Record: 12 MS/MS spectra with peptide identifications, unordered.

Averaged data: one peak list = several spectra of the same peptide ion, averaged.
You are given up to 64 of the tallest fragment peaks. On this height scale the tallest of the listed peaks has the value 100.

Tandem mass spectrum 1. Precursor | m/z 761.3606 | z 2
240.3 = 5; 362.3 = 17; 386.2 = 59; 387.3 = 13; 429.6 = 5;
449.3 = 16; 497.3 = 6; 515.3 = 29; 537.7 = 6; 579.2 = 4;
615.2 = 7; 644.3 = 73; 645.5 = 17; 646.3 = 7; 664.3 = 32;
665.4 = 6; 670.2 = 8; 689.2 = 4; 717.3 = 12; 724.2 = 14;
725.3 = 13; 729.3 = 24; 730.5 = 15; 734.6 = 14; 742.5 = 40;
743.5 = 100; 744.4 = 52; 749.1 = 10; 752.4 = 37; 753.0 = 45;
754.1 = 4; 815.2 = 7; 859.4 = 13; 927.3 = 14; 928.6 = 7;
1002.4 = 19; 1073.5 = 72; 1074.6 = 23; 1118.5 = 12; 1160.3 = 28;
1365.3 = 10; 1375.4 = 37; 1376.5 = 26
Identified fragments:
y3 362.3
y4 449.3
y7 664.3
b3 386.2
b4 515.3
b5 644.3
b9 1002.4
b10 1073.5
b11 1160.3
b13 1375.4
y11-H2O 1118.5
b4-H2O 497.3
b8-H2O 927.3
b8-NH3 928.6
a6 729.3
precursor-H2O²⁺ 752.4
b3 M+1 387.3
y7 M+1 665.4
b10 M+1 1074.6
b13 M+1 1376.5
Call: RNDEEITSGASSQK, 99%
Monoisotopic mass: 1520.7067 Da

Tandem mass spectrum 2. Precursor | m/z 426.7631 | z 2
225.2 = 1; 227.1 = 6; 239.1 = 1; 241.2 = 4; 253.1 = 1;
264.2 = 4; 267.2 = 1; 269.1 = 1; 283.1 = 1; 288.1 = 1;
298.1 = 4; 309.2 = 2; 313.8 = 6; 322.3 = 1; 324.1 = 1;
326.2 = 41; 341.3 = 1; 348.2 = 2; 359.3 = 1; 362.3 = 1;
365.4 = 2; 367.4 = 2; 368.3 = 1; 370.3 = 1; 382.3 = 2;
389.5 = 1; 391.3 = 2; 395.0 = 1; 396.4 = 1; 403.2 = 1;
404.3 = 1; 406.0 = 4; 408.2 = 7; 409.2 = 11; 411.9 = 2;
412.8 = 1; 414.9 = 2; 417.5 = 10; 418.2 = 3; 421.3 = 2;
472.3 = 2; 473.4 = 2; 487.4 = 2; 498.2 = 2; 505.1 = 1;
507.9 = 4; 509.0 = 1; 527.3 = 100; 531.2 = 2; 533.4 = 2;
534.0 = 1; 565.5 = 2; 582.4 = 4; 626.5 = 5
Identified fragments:
y5 527.3
y5²⁺ 264.2
y6 626.5
y6²⁺ 313.8
b2 227.1
b3 326.2
precursor-H2O²⁺ 417.5
Call: ILVPDPAK, 85%
Monoisotopic mass: 851.5117 Da

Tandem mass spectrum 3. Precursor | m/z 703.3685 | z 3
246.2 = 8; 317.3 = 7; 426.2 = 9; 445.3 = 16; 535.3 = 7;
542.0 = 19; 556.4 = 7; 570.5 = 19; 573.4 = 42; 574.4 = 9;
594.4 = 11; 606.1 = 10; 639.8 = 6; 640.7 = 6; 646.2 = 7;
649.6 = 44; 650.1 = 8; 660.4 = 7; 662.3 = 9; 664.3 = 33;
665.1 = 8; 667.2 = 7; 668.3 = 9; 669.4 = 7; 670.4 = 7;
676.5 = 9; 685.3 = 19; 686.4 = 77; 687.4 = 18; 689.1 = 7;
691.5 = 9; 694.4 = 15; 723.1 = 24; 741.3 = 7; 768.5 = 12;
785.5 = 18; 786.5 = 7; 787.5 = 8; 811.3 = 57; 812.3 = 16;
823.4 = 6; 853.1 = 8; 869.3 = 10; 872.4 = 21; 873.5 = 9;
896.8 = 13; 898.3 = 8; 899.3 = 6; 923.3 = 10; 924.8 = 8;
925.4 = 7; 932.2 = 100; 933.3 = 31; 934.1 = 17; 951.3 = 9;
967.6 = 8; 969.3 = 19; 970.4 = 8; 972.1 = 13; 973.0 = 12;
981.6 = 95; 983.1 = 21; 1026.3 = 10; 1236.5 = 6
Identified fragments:
y2 246.2
y3 317.3
y4 445.3
y5 573.4
y6 686.4
y7 785.5
y8 872.4
y10²⁺ 542.0
y11²⁺ 570.5
y12²⁺ 606.1
y13²⁺ 649.6
y14²⁺ 723.1
y15²⁺ 787.5
y16²⁺ 869.3
b4 535.3
b5 664.3
b6 811.3
b7 898.3
b8 969.3
b9 1026.3
b11 1236.5
b12²⁺ 662.3
b16²⁺ 896.8
b17²⁺ 932.2
b18²⁺ 981.6
y5-NH3 556.4
y9-H2O 967.6
b5-H2O 646.2
b15-H2O²⁺ 823.4
b14²⁺ or y7-NH3 768.5
y5 M+1 574.4
y6 M+1 687.4
y7 M+1 786.5
b6 M+1 812.3
y8 M+1 873.5
b8 M+1 970.4
Call: LEEYEFSAGPLSVLQQAVK, 99%
Monoisotopic mass: 2107.0837 Da

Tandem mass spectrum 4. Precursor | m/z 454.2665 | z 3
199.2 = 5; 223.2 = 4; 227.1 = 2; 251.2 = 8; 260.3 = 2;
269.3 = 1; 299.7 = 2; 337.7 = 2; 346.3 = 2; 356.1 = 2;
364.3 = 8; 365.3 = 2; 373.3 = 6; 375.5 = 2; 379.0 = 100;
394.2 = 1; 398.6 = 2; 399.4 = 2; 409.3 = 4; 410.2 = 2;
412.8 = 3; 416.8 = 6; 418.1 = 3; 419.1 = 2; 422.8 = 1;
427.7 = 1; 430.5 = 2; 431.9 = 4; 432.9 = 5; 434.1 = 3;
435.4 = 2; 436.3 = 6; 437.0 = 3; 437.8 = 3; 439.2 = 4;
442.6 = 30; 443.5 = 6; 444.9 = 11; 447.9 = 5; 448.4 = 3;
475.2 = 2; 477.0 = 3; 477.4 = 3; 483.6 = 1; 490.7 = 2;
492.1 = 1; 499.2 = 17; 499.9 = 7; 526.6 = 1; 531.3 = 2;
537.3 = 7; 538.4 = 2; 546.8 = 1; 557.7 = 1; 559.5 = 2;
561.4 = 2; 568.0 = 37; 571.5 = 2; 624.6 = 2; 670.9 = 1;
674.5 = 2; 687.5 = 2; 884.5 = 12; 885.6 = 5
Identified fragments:
y3 409.3
y4 537.3
y5²⁺ 337.7
y7 884.5
y7²⁺ 442.6
y8²⁺ 499.2
y9²⁺ 568.0
y9³⁺ 379.0
y10²⁺ 624.6
b3 364.3
b4 477.4
b7²⁺ 412.8
b8²⁺ 477.0
a2 199.2
b3 M+1 365.3
y4 M+1 538.4
y7 M+1 885.6
Call: LIHIPLHQYAR, 99%
Monoisotopic mass: 1359.7775 Da

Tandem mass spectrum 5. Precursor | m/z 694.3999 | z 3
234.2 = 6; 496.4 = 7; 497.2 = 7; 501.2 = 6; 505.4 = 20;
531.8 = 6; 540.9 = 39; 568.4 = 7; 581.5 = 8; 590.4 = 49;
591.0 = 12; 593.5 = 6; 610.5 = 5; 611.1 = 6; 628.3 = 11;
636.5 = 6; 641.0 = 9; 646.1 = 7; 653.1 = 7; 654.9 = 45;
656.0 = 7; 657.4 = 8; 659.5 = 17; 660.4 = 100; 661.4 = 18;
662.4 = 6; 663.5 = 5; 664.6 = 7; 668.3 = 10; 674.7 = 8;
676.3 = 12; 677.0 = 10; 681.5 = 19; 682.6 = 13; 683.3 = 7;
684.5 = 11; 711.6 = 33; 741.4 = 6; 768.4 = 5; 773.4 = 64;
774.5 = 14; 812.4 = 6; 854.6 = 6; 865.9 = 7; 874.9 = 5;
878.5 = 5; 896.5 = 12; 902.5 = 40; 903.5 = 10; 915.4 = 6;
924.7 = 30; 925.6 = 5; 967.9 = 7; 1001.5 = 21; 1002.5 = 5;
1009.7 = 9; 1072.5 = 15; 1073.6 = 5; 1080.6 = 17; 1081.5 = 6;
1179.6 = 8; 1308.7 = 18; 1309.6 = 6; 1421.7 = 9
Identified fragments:
y2 234.2
y6 660.4
y7 773.4
y8 902.5
y9 1001.5
y9²⁺ 501.2
y10 1072.5
y11²⁺ 593.5
y12²⁺ 657.4
b6 568.4
b7 681.5
b8 768.4
b9 896.5
b10 1009.7
b10²⁺ 505.4
b11 1080.6
b11²⁺ 540.9
b12 1179.6
b12²⁺ 590.4
b13 1308.7
b13²⁺ 654.9
b14 1421.7
b14²⁺ 711.6
b17²⁺ 874.9
b18²⁺ 924.7
b9-H2O 878.5
b10-H2O²⁺ 496.4
b11-H2O²⁺ 531.8
b12-H2O²⁺ 581.5
y6 M+1 661.4
y7 M+1 774.5
y8 M+1 903.5
y9 M+1 1002.5
y10 M+1 1073.6
b11 M+1 1081.5
b13 M+1 1309.6
Call: QAALLALSQIAVEIPTEVSK, 98%
Monoisotopic mass: 2080.1780 Da

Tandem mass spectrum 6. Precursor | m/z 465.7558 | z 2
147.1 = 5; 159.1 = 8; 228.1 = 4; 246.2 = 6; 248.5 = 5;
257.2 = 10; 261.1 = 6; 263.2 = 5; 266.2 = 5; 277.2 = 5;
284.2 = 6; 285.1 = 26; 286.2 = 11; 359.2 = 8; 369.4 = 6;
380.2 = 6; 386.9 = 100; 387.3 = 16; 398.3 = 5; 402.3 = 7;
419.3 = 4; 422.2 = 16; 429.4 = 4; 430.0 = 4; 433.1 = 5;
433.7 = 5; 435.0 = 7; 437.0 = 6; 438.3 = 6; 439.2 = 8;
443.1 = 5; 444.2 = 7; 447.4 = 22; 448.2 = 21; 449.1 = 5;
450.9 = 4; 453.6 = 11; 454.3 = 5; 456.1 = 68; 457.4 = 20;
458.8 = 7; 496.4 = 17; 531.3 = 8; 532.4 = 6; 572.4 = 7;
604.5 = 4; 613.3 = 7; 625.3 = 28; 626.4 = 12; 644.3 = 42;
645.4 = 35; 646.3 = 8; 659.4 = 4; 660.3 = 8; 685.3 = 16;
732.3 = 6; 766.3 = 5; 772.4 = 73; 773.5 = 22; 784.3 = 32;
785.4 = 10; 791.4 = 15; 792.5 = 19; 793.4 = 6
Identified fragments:
y1 147.1
y2 246.2
y3 359.2
y4 496.4
y5 625.3
y6 772.4
y6²⁺ 386.9
y7²⁺ 422.2
b2 159.1
b6 685.3
b7 784.3
y2-H2O 228.1
b7-H2O 766.3
y5 M+1 626.4
y6 M+1 773.5
b7 M+1 785.4
Call: SAFEHLVK, 99%
Monoisotopic mass: 929.4971 Da

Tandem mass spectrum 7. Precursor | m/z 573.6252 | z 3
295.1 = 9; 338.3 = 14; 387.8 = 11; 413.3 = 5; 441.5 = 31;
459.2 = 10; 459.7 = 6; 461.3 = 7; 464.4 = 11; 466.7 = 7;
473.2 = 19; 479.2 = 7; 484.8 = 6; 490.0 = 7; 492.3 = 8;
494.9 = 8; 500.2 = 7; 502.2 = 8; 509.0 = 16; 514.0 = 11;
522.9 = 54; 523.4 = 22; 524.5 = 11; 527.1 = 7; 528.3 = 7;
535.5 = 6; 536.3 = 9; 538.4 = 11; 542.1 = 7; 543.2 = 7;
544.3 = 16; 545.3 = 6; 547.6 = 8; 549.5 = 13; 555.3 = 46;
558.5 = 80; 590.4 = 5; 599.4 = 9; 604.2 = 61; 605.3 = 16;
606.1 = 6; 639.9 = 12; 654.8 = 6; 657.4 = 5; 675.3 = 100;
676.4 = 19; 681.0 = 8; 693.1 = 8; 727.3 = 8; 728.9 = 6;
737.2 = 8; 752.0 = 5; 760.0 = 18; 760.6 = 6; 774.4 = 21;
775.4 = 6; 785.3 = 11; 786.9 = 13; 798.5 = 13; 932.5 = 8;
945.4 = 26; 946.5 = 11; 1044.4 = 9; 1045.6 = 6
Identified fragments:
y3 441.5
y4 604.2
y5 675.3
y5²⁺ 338.3
y6 774.4
y6²⁺ 387.8
y7²⁺ 461.3
y12²⁺ 760.0
b6 727.3
b7 798.5
b8 945.4
b8²⁺ 473.2
b9 1044.4
b9²⁺ 522.9
b10²⁺ 558.5
b11²⁺ 639.9
b13²⁺ 786.9
y5-H2O 657.4
b8-H2O²⁺ 464.4
b9-H2O²⁺ 514.0
b10-H2O²⁺ 549.5
y4 M+1 605.3
y5 M+1 676.4
y6 M+1 775.4
b8 M+1 946.5
b9 M+1 1045.6
Call: SIFHLEAFVAYFM[+15.9949]K, 99%
Monoisotopic mass: 1717.8538 Da

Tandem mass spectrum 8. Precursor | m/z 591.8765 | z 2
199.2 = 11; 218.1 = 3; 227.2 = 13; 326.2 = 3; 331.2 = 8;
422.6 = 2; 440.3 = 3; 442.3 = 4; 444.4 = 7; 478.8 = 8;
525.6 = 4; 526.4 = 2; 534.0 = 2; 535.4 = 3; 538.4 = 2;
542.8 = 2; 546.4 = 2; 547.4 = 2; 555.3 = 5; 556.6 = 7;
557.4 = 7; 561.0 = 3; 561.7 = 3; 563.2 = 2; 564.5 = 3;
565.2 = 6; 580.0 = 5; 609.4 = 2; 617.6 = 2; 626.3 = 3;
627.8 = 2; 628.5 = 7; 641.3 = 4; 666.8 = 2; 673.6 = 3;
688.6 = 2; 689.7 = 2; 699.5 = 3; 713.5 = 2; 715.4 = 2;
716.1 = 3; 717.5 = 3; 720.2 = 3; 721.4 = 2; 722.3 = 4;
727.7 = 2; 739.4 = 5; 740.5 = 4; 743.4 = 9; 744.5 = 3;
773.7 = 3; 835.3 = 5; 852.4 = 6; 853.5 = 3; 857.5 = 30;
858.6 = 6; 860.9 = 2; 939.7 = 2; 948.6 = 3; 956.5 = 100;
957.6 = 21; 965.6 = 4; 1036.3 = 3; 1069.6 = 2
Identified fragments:
y2 218.1
y3 331.2
y4 444.4
y6 628.5
y7 743.4
y8 857.5
y9 956.5
y9²⁺ 478.8
y10 1069.6
b2 227.2
b3 326.2
b4 440.3
b5 555.3
b6 626.3
b7 739.4
b9 965.6
b6-NH3 609.4
b7-NH3 722.3
b9-NH3 948.6
a2 199.2
y7 M+1 744.5
y8 M+1 858.6
y9 M+1 957.6
Call: LIVNDALILAK, 99%
Monoisotopic mass: 1181.7384 Da

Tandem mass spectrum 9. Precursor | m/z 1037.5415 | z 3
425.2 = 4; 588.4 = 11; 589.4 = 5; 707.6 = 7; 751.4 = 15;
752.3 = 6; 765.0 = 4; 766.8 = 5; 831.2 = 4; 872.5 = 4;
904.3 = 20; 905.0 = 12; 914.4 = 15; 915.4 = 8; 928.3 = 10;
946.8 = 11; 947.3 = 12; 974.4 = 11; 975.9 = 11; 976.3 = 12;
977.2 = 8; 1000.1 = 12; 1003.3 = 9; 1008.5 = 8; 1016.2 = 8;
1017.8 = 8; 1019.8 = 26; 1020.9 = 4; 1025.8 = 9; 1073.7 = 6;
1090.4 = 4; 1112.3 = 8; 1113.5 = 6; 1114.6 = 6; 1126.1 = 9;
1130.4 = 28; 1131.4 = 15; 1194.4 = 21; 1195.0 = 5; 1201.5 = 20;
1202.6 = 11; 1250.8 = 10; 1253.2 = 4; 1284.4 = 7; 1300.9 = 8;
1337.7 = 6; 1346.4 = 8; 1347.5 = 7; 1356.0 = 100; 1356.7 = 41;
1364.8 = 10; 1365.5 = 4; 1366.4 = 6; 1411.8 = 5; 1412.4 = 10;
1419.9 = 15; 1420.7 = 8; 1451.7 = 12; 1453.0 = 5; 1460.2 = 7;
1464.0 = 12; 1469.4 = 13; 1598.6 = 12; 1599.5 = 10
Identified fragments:
y3 425.2
y4 588.4
y5 751.4
y6 914.4
y8 1130.4
y11 1451.7
y12 1598.6
y17²⁺ 1019.8
y20²⁺ 1194.4
y21²⁺ 1250.8
y23²⁺ 1356.0
y23³⁺ 904.3
y25²⁺ 1419.9
y26³⁺ 975.9
b10 974.4
b11 1073.7
b14 1300.9
b26²⁺ 1412.4
b24-H2O²⁺ 1253.2
y9 or b13 1201.5
y4 M+1 589.4
y5 M+1 752.3
y6 M+1 915.4
y8 M+1 1131.4
y12 M+1 1599.5
Call: NASGAPLLHLVGAVLVFSYASEYYYHIR, 99%
Monoisotopic mass: 3109.6025 Da

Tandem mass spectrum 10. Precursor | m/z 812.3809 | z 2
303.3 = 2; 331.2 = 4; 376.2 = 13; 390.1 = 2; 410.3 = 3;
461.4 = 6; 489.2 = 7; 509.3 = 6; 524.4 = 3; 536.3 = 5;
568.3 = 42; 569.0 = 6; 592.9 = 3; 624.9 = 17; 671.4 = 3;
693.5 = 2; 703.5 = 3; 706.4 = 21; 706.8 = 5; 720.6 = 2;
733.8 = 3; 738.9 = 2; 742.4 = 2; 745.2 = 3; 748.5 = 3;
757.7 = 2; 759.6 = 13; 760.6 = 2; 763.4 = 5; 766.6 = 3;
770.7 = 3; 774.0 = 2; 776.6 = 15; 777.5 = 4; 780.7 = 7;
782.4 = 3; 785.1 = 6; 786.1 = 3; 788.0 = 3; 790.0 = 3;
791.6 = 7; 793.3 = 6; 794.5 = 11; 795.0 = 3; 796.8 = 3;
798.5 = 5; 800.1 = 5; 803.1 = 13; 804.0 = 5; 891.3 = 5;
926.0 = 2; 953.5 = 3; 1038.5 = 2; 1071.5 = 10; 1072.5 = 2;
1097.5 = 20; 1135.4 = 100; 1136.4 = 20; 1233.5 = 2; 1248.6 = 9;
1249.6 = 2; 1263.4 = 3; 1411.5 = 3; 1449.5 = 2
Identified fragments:
y7 891.3
y9 1135.4
y10 1248.6
y10²⁺ 624.9
y11 1411.5
y11²⁺ 706.4
b3 376.2
b4 489.2
b8 953.5
b10 1263.4
b12 1449.5
a4 461.4
b5-H2O or y9²⁺ 568.3
precursor-H2O²⁺ 803.1
y9 M+1 1136.4
y10 M+1 1249.6
Call: LVYLPM[+15.9949]GYM[+15.9949]YGER, 99%
Monoisotopic mass: 1622.7473 Da

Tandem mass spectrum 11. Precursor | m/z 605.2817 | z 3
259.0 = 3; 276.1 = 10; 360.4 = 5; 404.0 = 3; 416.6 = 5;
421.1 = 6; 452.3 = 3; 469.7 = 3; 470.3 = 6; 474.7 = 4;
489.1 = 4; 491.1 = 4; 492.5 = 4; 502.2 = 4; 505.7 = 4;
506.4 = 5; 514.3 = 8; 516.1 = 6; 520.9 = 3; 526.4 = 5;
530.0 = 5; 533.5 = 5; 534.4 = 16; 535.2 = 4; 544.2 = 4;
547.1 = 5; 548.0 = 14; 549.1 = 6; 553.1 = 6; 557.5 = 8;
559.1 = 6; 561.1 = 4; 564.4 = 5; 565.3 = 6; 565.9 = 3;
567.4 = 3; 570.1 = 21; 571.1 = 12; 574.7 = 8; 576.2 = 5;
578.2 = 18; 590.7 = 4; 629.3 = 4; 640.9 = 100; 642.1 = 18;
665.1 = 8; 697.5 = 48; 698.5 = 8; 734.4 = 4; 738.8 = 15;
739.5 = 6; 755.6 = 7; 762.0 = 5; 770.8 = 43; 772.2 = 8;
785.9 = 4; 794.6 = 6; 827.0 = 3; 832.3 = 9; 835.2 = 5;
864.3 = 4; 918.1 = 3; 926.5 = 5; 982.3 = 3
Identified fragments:
y2 276.1
y7 832.3
y9²⁺ 548.0
y12²⁺ 697.5
y13²⁺ 770.8
y14³⁺ 557.5
b4 421.1
b9 982.3
y4 or b5 534.4
y11²⁺ or b12²⁺ 640.9
Call: SGEM[+15.9949]ISVM[+15.9949]DIGKEETR, 99%
Monoisotopic mass: 1812.8234 Da

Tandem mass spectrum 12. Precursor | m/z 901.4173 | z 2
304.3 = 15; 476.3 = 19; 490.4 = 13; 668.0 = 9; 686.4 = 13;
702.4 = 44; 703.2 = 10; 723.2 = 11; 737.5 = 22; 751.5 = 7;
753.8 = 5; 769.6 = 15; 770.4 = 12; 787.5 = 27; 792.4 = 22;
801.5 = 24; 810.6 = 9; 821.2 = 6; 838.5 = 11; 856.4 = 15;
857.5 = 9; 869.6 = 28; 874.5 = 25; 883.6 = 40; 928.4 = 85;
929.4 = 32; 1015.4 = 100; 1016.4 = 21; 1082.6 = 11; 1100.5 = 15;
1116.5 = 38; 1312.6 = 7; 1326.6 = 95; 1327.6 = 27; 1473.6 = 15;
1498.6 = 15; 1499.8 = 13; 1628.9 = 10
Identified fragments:
y2 304.3
y4 490.4
y6 702.4
y8 928.4
y9 1015.4
y10 1116.5
y12 1326.6
y13 1473.6
y13²⁺ 737.5
y14²⁺ 801.5
b4 476.3
b6 686.4
b7 787.5
b8 874.5
b10 1100.5
b12 1312.6
b14 1498.6
y14-H2O²⁺ 792.4
b7-H2O 769.6
b8-H2O 856.4
b10-H2O 1082.6
b8-H2O M+1 857.5
y8 M+1 929.4
y9 M+1 1016.4
y12 M+1 1327.6
Call: SLQM[+15.9949]PLTSPEPDADER, 99%
Monoisotopic mass: 1800.8200 Da

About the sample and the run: Sample organism: Schizosaccharomyces pombe. Fragmented by CID. Fragment tolerance: 0.5 m/z.